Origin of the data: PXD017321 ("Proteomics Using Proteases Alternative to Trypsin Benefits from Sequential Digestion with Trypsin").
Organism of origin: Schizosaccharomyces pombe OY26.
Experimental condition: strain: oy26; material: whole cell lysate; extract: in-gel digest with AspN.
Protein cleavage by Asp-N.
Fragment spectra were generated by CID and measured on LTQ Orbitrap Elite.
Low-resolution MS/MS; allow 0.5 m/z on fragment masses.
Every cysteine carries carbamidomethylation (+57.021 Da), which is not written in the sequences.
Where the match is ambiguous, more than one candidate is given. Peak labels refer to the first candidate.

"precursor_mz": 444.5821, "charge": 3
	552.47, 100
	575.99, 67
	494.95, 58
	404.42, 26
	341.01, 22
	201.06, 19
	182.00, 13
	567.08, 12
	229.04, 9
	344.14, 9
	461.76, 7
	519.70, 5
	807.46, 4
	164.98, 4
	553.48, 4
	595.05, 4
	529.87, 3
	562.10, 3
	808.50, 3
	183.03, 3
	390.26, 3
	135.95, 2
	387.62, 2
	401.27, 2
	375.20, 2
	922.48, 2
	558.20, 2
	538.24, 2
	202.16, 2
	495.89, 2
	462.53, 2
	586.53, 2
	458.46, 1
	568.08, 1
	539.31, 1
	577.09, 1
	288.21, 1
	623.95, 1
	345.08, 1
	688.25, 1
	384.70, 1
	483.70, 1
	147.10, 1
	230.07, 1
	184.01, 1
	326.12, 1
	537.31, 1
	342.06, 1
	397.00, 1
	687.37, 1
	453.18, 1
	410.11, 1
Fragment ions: 135.95 imm(Y), 182.00 y1, 201.06 a2, 229.04 b2, 344.14 b3, 494.95 y8(2+), 552.47 y9(2+), 567.08 b10-H2O(2+), 575.99 b10(2+)
Putative peptide: DLDPKIRQALY (very high, 99%)
Formula: C60H98N16O18
Error: -0.0 ppm
Matched intensity: 68%
Bond coverage: 3 of 10
From protein: Pyruvate carboxylase (pyr1, Q9UUE1)
Residues: 280-290
Protein's organism: Schizosaccharomyces pombe
Order not shown by the fragments: D1-L2, P4-L10